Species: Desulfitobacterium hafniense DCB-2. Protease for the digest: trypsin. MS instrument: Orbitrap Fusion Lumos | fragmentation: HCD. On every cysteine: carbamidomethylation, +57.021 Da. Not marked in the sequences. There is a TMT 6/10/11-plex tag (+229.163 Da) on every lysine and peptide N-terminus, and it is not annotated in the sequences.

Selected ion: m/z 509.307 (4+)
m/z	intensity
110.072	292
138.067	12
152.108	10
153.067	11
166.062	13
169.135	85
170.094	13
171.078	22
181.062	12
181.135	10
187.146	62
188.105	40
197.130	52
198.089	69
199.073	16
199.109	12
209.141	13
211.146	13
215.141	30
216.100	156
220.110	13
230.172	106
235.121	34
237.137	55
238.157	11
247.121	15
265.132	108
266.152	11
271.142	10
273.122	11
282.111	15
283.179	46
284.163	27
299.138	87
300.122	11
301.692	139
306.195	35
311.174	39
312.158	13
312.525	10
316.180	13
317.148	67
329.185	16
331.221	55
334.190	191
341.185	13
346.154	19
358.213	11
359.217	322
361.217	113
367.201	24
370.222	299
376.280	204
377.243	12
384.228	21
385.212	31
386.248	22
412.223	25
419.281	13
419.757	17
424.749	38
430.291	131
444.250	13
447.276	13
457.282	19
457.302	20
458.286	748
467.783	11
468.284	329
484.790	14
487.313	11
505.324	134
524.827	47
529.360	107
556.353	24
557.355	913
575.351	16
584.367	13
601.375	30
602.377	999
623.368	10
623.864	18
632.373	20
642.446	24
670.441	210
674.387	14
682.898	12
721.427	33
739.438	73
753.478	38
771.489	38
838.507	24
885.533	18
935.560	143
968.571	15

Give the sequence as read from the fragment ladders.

Precursor: m/z 509.307; charge: 4+; neutral mass: 2033.199 Da.

Starting from water plus a proton (19.018), the y series reads from the C-terminus:
y1 376.280: +357.262 = K(+229.16)
y2 505.324: +129.044 = E
y3 602.377: +97.053 = P
y4 739.438: +137.061 = H
y5 838.507: +99.069 = V
y6 935.560: +97.053 = P
Between the last y ion and the whole peptide (MH+): 1098.65 = residues not identified by this step

b ions read from the N-terminal end; the starting point is a proton (1.007):
b1 359.217: +358.210 = E with the terminal +229.16
b2 458.286: +99.069 = V
b3 557.355: +99.069 = V
b4 670.441: +113.086 = L/I
b5 771.489: +101.048 = T
b6 885.533: +114.044 = N

Given the precursor mass, the b ion at 885.533 and the y ion at 935.560 break bonds that are 214.12 apart: tentatively L/I + T, order unknown

So far the sequence reads EVVLTN<gap 214.12>PVHPEK, with masses in place of the unread parts. Each L may be isoleucine.

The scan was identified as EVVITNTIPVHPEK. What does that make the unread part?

TI accounts for the 214.12 gap (calc. 214.132).
The whole peptide comes to 2033.193 Da, against 2033.199 measured.

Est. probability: 99%
Peaks accounted for: imm(H) (110.072) | int. PV-CO (169.135) | int. IT-CO (187.146) | int. TN-CO (188.105) | int. PV (197.130) | int. TN-H2O (198.089) | int. VH-CO (209.141) | int. IP (211.146) | int. IT (215.141) | int. TN (216.100) | cleaved tag (230.172) | int. HP (235.121) | int. VH (237.137) | int. TNT-H2O (299.138) | y3 2+ (301.692) | int. ITN-H2O (311.174) | y6 3+ (312.525) | int. TNT (317.148) | int. ITN (329.185) | a1 (331.221) | int. PVH (334.190) | b1 (359.217) | y4-H2O 2+ (361.217) | y4 2+ (370.222) | y1 (376.280) | y5 2+ (419.757) | a2 (430.291) | int. IPVH (447.276) | b2 (458.286) | y6 2+ (468.284) | y2-H2O (487.313) | y2 (505.324) | y7 2+ (524.827) | a3 (529.360) | b3 (557.355) | y8 2+ (575.351) | y3-H2O (584.367) | y3 (602.377) | y9-H2O 2+ (623.368) | y9-NH3 2+ (623.864) | y9 2+ (632.373) | a4 (642.446) | b4 (670.441) | y10-NH3 2+ (674.387) | y10 2+ (682.898) | y4-H2O (721.427) | y4 (739.438) | b5-H2O (753.478) | b5 (771.489) | y5 (838.507) | b6 (885.533) | y6 (935.560) | b7-H2O (968.571)